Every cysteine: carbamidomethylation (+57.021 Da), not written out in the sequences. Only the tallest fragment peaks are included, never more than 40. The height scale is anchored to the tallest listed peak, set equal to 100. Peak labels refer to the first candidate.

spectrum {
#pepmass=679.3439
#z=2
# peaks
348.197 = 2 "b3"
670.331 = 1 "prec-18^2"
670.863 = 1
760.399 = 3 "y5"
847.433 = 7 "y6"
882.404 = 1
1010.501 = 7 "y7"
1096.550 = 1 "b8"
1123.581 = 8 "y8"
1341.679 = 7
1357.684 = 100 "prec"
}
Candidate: SFLYSHFK[hydroxyisobutyryl]DK (prob. 90%)
PTMs: hydroxyisobutyrylation on K8; Monoisotopic mass: 1356.6714 Da; Mass error: +1.4 ppm; Share of listed intensity explained: 93%; From protein: Leukotriene A-4 hydrolase (Lta4h, P24527); Location: 427-436

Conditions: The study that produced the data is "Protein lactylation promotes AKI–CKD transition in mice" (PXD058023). Source organism: Mus musculus. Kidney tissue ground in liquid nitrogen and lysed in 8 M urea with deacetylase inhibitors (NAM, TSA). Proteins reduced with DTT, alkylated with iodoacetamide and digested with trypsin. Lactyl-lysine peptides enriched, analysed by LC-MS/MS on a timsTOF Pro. Experimental condition: material: kidney. Peptides were generated by digestion with trypsin. Mass spectrometer used: timsTOF Pro. Note that fragments of known charge are reported as if singly charged.